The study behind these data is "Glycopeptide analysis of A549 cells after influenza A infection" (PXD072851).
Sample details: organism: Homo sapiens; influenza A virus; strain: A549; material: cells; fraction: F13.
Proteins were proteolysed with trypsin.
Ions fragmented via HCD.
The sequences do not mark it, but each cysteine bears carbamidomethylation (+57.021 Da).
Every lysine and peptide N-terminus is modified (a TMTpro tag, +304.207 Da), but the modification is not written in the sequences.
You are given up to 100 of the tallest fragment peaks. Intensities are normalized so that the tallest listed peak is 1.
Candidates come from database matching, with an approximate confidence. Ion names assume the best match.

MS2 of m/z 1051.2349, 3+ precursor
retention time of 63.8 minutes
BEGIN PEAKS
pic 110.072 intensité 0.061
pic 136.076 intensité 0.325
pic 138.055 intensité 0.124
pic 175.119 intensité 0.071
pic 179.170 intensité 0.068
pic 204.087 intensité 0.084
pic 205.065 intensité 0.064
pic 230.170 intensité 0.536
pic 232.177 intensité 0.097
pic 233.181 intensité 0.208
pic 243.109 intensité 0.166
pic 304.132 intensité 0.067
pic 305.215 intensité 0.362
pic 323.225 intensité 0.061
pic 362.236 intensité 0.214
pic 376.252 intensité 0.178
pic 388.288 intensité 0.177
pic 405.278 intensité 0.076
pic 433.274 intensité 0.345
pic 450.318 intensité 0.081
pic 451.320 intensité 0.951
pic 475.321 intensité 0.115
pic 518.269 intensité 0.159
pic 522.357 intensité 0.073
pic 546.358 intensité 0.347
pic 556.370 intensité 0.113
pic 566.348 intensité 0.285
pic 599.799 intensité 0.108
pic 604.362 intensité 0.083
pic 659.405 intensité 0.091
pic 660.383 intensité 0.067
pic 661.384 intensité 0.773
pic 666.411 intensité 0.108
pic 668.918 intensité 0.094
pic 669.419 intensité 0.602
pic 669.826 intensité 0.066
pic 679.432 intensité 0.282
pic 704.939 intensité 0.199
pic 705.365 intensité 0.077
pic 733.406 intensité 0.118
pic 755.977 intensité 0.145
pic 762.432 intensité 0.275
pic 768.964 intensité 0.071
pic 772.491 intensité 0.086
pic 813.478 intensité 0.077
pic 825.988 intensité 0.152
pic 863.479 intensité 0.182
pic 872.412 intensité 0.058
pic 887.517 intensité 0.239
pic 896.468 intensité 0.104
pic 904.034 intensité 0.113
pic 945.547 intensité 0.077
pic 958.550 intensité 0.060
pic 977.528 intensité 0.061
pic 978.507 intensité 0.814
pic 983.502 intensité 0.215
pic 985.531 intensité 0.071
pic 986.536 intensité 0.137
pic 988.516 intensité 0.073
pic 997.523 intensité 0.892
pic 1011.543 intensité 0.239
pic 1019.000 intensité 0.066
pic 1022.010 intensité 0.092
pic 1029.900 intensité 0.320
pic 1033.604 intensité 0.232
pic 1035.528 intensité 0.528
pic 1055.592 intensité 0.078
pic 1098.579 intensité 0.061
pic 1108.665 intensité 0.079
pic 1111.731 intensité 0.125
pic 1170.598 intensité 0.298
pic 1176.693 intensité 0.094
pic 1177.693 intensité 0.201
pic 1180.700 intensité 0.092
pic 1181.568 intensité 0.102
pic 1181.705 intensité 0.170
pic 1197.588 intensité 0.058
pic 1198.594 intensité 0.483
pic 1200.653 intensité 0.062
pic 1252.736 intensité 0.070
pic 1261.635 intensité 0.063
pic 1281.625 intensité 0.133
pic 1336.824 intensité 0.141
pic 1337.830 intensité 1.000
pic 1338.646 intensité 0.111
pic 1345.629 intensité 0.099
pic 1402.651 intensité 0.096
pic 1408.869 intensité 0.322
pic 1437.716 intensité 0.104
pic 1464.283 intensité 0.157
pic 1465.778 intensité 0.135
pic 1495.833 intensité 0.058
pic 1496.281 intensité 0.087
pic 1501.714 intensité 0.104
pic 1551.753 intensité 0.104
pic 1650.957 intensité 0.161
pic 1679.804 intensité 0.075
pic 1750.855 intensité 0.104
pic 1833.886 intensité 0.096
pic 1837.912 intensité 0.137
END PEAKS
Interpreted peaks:
mz,ion
451.320,y1
566.348,y2
679.432,y3
1111.731,y4
556.370,y4++
1337.830,y6
669.419,y6++
1408.869,y7
704.939,y7++
768.964,y8++
1650.957,y9
825.988,y9++
904.034,y11++
362.236,b1
433.274,b2
546.358,b3
661.384,b4
762.432,b5
863.479,b6
978.507,b7
1035.528,b8
1198.594,b9
1345.629,b10
1402.651,b11
1501.714,b12
1281.625,b10-CH4SO
1338.646,b11-CH4SO
1437.716,b12-CH4SO
1551.753,b13-CH4SO
1750.855,b15-CH4SO
405.278,a2
1170.598,a9
1029.900,p-CH4SO+++
205.065,M(ox)G internal
243.109,NQ internal
304.132,M(ox)GV internal
659.405,PEK internal
772.491,PEKL internal
887.517,PEKLD internal
136.076,Imm-Y
305.215,tag ion
Top hit: GALDTTDGYM(ox)GVNQAPEKLDK, 99%
Mods: oxidation on M10; Formula: C118[13C]21H226N28[15N]6O45S; Calculated monoisotopic mass: 3150.6689 Da; Precursor error: +4.4 ppm; Share of listed intensity explained: 60%; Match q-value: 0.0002; Precursor neutral mass: 3150.683 Da; Stretches of unproven order: P16-E17